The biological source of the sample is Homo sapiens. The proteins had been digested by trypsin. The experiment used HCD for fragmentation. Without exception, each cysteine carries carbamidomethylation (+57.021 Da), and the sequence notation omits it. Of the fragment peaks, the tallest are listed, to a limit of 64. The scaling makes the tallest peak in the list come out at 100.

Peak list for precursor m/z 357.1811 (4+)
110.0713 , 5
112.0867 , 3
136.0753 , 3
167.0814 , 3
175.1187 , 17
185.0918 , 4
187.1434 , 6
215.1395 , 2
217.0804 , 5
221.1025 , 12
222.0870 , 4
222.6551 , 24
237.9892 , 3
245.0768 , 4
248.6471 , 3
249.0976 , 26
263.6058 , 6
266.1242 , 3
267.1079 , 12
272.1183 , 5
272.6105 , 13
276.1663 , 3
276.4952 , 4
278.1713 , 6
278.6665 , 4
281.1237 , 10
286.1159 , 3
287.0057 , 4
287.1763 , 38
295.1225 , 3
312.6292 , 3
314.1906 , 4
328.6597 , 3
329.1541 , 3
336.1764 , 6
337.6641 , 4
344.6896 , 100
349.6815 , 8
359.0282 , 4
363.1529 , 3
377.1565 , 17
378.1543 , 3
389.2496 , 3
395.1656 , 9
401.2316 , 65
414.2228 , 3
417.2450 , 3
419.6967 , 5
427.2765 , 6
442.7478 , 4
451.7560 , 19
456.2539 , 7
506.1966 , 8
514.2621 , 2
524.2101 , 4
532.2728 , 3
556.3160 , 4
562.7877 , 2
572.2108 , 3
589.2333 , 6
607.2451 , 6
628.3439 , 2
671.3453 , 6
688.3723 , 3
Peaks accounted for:
ion	m/z
y(1)	175.12
y(3)(2+)	222.66
y(4)(2+)	287.18
y(5)	688.37
y(5)(2+)	344.69
y(6)(2+)	401.23
y(7)(2+)	451.76
b(2)	267.11
b(3)	395.17
b(4)	524.21
y(2)-NH3	314.19
y(3)-NH3	427.28
y(4)-NH3	556.32
y(4)-H2O(2+)	278.17
y(4)-NH3(2+)	278.67
y(5)-NH3	671.35
y(5)-NH3(2+)	336.18
y(7)-H2O(2+)	442.75
b(2)-H2O	249.10
b(3)-H2O	377.16
b(4)-H2O	506.20
b(5)-H2O	607.25
TI-CO internal	187.14
TI internal	215.14
DE-CO internal	217.08
DE internal	245.08
HQ internal	266.12
DELR internal	514.26
immonium H	110.07
immonium R-NH3	112.09
Plausible peptides:
* EHQETIDELRR [99%]
Modified residues: none
Calculated monoisotopic mass: 1424.7008 Da
Backbone bonds with an ion: 8 of 10
Measured neutral mass: 1424.695 Da